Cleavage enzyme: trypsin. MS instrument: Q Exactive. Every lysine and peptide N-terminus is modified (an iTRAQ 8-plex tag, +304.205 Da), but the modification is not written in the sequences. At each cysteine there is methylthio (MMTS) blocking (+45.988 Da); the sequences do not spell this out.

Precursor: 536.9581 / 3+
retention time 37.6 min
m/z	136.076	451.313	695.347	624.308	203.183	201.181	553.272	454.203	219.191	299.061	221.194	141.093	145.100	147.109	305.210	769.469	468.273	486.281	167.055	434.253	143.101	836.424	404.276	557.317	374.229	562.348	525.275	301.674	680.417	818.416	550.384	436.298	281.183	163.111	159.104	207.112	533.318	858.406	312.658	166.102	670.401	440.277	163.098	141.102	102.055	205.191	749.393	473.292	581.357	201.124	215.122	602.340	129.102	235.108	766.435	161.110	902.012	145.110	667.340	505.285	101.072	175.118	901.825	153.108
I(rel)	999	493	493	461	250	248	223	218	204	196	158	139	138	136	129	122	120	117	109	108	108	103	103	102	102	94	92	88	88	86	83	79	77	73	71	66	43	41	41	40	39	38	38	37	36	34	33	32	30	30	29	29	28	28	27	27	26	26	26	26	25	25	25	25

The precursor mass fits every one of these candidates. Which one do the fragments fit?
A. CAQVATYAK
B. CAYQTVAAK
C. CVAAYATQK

Final answer: C, CVAAYATQK. b and y ions matched to peaks: 2 for A, 2 for B and 7 for C.

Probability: 0.99
Annotated peaks:
136.076,immonium Y
305.210,whole tag
451.313,y1
454.203,b1
525.275,a2
553.272,b2
562.348,y2-NH3
624.308,b3
680.417,y3
695.347,b4
858.406,b5